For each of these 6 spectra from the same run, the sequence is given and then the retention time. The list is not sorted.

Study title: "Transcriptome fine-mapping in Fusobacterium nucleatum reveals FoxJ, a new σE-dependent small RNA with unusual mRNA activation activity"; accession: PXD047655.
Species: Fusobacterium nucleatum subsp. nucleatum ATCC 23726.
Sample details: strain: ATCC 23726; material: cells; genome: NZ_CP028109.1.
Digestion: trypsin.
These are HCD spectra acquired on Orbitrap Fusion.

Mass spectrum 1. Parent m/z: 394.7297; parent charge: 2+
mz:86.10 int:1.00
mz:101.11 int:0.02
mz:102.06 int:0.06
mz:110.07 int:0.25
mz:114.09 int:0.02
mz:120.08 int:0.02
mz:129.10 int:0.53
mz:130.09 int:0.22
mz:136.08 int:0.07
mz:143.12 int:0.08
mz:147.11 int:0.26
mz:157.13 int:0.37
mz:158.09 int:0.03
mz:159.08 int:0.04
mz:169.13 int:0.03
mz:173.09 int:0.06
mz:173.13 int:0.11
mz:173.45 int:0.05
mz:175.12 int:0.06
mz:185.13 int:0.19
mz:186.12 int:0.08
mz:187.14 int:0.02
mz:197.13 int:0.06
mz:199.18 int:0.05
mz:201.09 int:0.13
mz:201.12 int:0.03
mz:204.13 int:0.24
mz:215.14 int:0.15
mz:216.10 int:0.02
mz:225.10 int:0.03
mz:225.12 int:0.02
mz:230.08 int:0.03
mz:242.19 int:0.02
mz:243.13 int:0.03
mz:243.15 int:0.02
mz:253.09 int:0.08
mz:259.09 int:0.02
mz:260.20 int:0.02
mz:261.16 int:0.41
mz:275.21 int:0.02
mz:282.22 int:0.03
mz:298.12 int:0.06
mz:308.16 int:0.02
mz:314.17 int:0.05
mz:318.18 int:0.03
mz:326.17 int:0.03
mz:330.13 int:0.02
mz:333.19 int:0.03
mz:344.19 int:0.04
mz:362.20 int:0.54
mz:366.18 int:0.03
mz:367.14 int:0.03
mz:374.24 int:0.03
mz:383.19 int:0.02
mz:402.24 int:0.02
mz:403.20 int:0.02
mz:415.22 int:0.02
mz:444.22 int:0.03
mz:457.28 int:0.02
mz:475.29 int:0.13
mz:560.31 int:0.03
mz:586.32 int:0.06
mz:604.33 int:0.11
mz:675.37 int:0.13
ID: LAEITGGK 99%
Peaks accounted for:
- 147.11: y1
- 204.13: y2
- 261.16: y3
- 362.20: y4
- 475.29: y5
- 604.33: y6
- 675.37: y7
- 185.13: b2
- 314.17: b3
- 129.10: y1-H2O
- 130.09: y1-NH3
- 186.12: y2-H2O
- 243.15: y3-H2O
- 344.19: y4-H2O
- 173.09: y4-NH3++
- 457.28: y5-H2O
- 586.32: y6-H2O
- 157.13: a2
- 159.08: int(TG)
- 187.14: int(IT-CO)
- 197.13: int(IT-H2O)
- 201.09: int(AE)
- 215.14: int(IT)
- 216.10: int(TGG)
- 225.12: int(EI-H2O)
- 243.13: int(EI)
- 415.22: int(AEIT)
- 86.10: immonium L/I
- 101.11: immonium K
- 102.06: immonium E
Eluted at 36.8 min

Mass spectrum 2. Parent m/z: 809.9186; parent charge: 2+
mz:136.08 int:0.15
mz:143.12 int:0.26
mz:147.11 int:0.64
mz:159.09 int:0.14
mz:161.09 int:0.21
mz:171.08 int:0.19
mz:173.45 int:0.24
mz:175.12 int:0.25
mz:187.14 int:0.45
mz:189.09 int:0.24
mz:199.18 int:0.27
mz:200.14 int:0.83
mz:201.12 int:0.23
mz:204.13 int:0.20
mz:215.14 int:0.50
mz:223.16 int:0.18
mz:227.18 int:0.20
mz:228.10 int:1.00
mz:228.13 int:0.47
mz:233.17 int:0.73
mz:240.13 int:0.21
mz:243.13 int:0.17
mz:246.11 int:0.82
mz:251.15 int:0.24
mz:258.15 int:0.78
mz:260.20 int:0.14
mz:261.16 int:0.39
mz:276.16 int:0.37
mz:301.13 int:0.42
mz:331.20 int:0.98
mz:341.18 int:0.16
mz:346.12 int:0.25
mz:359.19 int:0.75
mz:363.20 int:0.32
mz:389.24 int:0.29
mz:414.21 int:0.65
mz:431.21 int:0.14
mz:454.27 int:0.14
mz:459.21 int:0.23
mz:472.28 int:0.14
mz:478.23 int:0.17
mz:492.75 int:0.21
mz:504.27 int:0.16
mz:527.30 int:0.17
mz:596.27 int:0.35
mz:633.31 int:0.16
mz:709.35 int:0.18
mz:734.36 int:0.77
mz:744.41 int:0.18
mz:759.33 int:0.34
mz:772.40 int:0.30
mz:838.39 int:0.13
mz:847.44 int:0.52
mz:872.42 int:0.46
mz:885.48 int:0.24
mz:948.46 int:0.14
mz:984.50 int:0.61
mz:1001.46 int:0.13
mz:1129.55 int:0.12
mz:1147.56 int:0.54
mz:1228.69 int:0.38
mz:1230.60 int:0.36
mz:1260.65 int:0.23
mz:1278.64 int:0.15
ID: TSGIIYHITEDIEK 99%
Peaks accounted for:
- 147.11: y1
- 276.16: y2
- 389.24: y3
- 504.27: y4
- 633.31: y5
- 734.36: y6
- 847.44: y7
- 984.50: y8
- 492.75: y8++
- 1147.56: y9
- 1260.65: y10
- 189.09: b2
- 246.11: b3
- 359.19: b4
- 472.28: b5
- 772.40: b7
- 885.48: b8
- 1230.60: b11
- 258.15: y2-H2O
- 1129.55: y9-H2O
- 171.08: b2-H2O
- 228.10: b3-H2O
- 341.18: b4-H2O
- 454.27: b5-H2O
- 161.09: a2
- 331.20: a4
- 744.41: a7
- 187.14: int(IT-CO)
- 199.18: int(II-CO)
- 215.14: int(IT)
- 223.16: int(HI-CO)
- 227.18: int(II)
- 243.13: int(IE)
- 251.15: int(HI)
- 301.13: int(YH)
- 346.12: int(TED)
- 414.21: int(IYH)
- 459.21: int(ITED)
- 527.30: int(IIYH)
- 136.08: immonium Y
Eluted at 86.6 min

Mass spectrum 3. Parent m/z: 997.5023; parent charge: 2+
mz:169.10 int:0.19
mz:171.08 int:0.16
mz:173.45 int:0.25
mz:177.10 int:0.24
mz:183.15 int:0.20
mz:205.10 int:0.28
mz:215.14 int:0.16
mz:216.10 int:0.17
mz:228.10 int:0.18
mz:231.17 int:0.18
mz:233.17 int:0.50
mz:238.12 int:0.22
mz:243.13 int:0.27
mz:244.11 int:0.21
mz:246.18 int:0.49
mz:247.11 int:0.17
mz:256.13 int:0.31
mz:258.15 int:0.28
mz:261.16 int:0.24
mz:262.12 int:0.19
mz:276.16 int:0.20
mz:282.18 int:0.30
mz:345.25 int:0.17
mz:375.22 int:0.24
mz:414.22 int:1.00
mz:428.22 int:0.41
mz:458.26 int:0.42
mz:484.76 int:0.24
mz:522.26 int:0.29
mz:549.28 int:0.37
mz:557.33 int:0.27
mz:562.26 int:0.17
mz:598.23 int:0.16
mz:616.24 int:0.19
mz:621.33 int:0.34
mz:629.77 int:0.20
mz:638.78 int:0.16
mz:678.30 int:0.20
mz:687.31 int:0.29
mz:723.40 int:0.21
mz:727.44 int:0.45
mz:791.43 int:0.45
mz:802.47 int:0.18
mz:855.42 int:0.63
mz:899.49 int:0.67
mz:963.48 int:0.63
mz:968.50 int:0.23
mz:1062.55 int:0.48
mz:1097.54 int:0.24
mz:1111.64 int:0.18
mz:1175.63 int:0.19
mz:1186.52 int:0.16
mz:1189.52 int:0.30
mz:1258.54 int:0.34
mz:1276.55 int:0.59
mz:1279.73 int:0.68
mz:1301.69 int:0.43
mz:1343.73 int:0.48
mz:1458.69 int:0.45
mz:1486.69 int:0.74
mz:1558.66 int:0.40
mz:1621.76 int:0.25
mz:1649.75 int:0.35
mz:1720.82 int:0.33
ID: GFGSTNSPAIVGDGIVM(+15.99)VEK 99%
Peaks accounted for:
- 276.16: y2
- 375.22: y3
- 522.26: y4
- 621.33: y5
- 791.43: y7
- 963.48: y9
- 1062.55: y10
- 1175.63: y11
- 1343.73: y13
- 205.10: b2
- 262.12: b3
- 258.15: y2-H2O
- 458.26: y4-CH4SO
- 557.33: y5-CH4SO
- 727.44: y7-CH4SO
- 899.49: y9-CH4SO
- 1111.64: y11-CH4SO
- 1279.73: y13-CH4SO
- 244.11: b3-H2O
- 177.10: a2
- 238.12: int(SPA-H2O)
- 256.13: int(SPA)
- 282.18: int(PAI)
Eluted at 86.9 min

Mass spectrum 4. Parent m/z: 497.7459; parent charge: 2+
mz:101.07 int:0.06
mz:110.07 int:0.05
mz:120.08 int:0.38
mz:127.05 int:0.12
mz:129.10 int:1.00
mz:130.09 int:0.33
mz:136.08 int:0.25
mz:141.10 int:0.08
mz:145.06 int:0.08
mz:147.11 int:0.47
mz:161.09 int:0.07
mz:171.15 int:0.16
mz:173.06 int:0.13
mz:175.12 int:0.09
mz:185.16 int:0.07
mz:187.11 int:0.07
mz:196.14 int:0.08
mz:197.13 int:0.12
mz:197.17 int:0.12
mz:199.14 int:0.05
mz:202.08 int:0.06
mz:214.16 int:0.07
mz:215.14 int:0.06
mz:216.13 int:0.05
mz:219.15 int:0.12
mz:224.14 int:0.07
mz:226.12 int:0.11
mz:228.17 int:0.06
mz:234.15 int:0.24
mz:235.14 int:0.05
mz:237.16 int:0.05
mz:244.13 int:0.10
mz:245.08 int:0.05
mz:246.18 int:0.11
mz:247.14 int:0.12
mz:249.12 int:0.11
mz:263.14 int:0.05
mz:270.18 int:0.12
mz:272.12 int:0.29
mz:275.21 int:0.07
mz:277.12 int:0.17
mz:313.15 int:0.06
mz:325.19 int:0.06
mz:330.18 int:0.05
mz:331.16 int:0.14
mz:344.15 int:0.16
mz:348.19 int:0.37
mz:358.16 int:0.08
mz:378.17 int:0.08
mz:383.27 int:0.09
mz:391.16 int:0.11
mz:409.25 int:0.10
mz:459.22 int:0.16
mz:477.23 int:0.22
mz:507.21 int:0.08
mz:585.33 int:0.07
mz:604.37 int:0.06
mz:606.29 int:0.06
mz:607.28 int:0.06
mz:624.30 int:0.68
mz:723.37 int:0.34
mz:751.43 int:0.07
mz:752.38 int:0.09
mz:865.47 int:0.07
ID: GDVVFENSK 99%
Peaks accounted for:
- 147.11: y1
- 234.15: y2
- 348.19: y3
- 477.23: y4
- 624.30: y5
- 723.37: y6
- 173.06: b2
- 272.12: b3
- 129.10: y1-H2O
- 130.09: y1-NH3
- 216.13: y2-H2O
- 330.18: y3-H2O
- 331.16: y3-NH3
- 459.22: y4-H2O
- 606.29: y5-H2O
- 607.28: y5-NH3
- 145.06: a2
- 244.13: a3
- 171.15: int(VV-CO)
- 199.14: int(VV)
- 202.08: int(NS)
- 219.15: int(VF-CO)
- 247.14: int(VF)
- 249.12: int(FE-CO)
- 277.12: int(FE)
- 391.16: int(FEN)
- 120.08: immonium F
Probably mixed in: KIEDVYVK/2 at m/z 497.28, with y2 246.18, y3 409.25, b5 585.33, y6 752.38, y7 865.47
Eluted at 46.6 min

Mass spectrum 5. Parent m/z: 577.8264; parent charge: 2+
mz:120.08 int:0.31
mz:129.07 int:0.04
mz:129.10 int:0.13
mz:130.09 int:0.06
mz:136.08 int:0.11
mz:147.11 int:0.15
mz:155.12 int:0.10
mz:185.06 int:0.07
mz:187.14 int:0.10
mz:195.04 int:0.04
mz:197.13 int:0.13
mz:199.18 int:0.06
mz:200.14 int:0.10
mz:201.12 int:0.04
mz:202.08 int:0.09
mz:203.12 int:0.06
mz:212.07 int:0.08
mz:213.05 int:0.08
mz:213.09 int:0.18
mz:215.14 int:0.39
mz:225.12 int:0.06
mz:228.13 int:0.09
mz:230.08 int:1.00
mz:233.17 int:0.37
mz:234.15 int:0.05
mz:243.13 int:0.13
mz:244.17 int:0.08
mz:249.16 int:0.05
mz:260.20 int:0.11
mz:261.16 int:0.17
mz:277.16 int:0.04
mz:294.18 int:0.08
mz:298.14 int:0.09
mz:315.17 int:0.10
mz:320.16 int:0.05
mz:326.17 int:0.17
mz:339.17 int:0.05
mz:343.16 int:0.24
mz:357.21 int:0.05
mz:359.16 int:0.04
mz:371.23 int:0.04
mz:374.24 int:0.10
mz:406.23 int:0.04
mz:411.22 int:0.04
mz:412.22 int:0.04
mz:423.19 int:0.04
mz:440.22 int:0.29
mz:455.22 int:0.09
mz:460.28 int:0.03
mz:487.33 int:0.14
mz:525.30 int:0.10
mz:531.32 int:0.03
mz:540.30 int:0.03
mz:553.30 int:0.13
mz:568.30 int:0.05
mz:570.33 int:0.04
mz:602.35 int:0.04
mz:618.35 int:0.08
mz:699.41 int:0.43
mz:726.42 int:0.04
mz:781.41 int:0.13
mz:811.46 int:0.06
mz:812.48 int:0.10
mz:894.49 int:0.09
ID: DNIIPDINIK 99%
Peaks accounted for:
- 147.11: y1
- 260.20: y2
- 374.24: y3
- 487.33: y4
- 602.35: y5
- 699.41: y6
- 812.48: y7
- 230.08: b2
- 343.16: b3
- 553.30: b5
- 781.41: b7
- 129.10: y1-H2O
- 130.09: y1-NH3
- 357.21: y3-NH3
- 212.07: b2-H2O
- 213.05: b2-NH3
- 202.08: a2
- 315.17: a3
- 525.30: a5
- 200.14: int(NI-CO)
- 213.09: int(PD)
- 228.13: int(NI)
- 326.17: int(IPD)
- 440.22: int(PDIN)
Eluted at 90.2 min

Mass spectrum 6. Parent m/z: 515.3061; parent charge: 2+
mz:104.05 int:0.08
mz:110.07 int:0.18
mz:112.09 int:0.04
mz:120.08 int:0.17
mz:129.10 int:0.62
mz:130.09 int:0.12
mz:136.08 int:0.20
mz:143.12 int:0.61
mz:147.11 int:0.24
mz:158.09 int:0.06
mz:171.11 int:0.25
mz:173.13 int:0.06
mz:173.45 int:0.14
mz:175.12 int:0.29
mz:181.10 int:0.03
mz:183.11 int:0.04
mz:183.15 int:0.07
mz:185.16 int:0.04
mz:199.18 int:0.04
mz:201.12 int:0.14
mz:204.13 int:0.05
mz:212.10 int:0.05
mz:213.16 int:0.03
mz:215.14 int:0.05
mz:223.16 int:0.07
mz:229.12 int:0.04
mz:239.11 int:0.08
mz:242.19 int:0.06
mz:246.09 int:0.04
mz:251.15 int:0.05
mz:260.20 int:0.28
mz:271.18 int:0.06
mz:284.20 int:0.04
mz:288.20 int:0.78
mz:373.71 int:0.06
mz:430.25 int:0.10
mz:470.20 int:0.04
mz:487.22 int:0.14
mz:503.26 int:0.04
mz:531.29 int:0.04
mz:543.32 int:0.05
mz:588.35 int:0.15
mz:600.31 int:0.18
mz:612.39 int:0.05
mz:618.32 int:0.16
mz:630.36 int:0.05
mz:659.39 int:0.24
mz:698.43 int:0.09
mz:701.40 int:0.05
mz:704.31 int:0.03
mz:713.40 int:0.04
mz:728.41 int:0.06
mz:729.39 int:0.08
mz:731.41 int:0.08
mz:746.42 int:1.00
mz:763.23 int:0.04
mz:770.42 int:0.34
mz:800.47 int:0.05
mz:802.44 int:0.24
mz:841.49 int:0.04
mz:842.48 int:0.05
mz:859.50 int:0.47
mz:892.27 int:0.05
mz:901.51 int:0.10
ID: GIISAGRDIK 99%
Peaks accounted for:
- 147.11: y1
- 260.20: y2
- 588.35: y5
- 659.39: y6
- 746.42: y7
- 373.71: y7++
- 859.50: y8
- 430.25: y8++
- 171.11: b2
- 284.20: b3
- 770.42: b8
- 129.10: y1-H2O
- 130.09: y1-NH3
- 242.19: y2-H2O
- 728.41: y7-H2O
- 729.39: y7-NH3
- 841.49: y8-H2O
- 842.48: y8-NH3
- 143.12: a2
- 173.13: int(IS-CO)
- 183.11: int(IS-H2O)
- 201.12: int(IS)
- 229.12: int(DI)
- 112.09: immonium R-NH3
Eluted at 45.8 min